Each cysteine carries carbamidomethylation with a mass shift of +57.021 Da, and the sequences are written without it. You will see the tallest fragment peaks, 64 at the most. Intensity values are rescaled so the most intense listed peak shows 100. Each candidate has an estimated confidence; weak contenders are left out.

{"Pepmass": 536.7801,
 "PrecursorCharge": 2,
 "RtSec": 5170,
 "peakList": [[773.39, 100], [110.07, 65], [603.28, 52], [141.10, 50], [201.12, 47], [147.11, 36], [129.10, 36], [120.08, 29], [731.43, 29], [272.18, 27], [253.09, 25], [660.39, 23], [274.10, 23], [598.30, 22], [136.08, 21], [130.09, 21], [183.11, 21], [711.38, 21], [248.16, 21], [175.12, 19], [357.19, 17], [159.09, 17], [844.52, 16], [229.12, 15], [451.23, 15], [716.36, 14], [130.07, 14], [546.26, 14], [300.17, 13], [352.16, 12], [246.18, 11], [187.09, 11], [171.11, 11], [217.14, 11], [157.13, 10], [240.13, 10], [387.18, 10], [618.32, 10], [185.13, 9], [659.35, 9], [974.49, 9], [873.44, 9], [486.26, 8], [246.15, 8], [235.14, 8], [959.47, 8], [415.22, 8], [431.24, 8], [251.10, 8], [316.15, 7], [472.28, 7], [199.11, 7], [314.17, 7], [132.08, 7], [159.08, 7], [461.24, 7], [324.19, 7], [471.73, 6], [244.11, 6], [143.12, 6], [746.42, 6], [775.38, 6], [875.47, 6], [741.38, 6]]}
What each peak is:
mz,ion
175.12,y1+
246.15,y2+
546.26,y6+
603.28,y7+
716.36,y8+
773.39,y9+
959.47,y10+
300.17,b2+
357.19,b3+
471.73,y10-NH3++
272.18,a2+
159.09,immonium W
Ranking:
- LWGLGGGGEAR | very high, 99%
Modified residues: none
Chemical formula: C47H73N15O14
Calculated monoisotopic mass: 1071.5461 Da
Precursor error: -0.5 ppm
Protein: Oxidation resistance protein 1 (Oxr1, E9Q0A7)
Taxon: Mus musculus
Probably co-isolated: HDVVFLITK/2 at m/z 536.31, with y1+ 147.11, y2+ 248.16, b2+ 253.09, b3+ 352.16, b4+ 451.23, b5+ 598.30, b6+ 711.38

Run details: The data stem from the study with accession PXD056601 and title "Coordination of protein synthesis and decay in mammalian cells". Source species: Mus musculus. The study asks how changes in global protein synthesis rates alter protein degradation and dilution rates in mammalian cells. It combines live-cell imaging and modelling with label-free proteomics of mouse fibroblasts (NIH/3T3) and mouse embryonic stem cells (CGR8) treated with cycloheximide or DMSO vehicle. Peptides were produced with trypsin as the protease. Spectra from Orbitrap Exploris 480, fragmentation method HCD.